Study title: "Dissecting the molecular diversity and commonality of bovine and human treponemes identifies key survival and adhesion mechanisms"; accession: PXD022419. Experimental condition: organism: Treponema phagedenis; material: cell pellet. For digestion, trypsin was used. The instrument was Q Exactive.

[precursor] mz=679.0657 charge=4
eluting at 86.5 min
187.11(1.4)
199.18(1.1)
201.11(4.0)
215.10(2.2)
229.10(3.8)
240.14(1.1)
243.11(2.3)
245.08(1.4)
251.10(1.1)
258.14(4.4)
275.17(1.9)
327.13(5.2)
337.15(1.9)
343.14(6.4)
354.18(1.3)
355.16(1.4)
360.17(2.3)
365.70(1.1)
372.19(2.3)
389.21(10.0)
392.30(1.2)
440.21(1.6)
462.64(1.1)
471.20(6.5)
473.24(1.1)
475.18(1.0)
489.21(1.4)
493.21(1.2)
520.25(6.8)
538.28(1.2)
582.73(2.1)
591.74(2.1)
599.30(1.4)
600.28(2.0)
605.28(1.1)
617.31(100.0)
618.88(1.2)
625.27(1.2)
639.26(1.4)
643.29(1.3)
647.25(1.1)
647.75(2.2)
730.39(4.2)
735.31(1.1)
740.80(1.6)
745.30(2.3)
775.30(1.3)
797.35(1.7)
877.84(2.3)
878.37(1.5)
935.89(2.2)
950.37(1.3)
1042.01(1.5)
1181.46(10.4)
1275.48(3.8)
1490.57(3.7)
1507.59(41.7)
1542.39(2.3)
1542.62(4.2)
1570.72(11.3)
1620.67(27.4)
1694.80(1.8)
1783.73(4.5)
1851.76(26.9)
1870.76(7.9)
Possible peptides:
- VDEPTEPLFDPNDLYSLLPMNQK with a calcium ion in place of two protons (+37.947 Da) (unlocalised)	0.90
Annotation: [(617.31, "y5"), (1507.59, "b13"), (1620.67, "b14"), (1181.46, "b10"), (389.21, "y3"), (1870.76, "b16"), (520.25, "y4"), (471.20, "internal PMNQ"), (343.14, "internal PMN"), (327.13, "internal DPN"), (1783.73, "b15"), (258.14, "y2-NH3"), (730.39, "y6"), (201.11, "internal PM-CO"), (229.10, "internal PM"), (1490.57, "b13-NH3"), (372.19, "y3-NH3"), (243.11, "internal NQ"), (215.10, "b2"), (600.28, "y5-NH3"), (275.17, "y2"), (440.21, "internal PNDL"), (187.11, "a2"), (538.28, "y9-H2O++"), (251.10, "internal YS"), (473.24, "internal PLFD"), (365.70, "y6++")]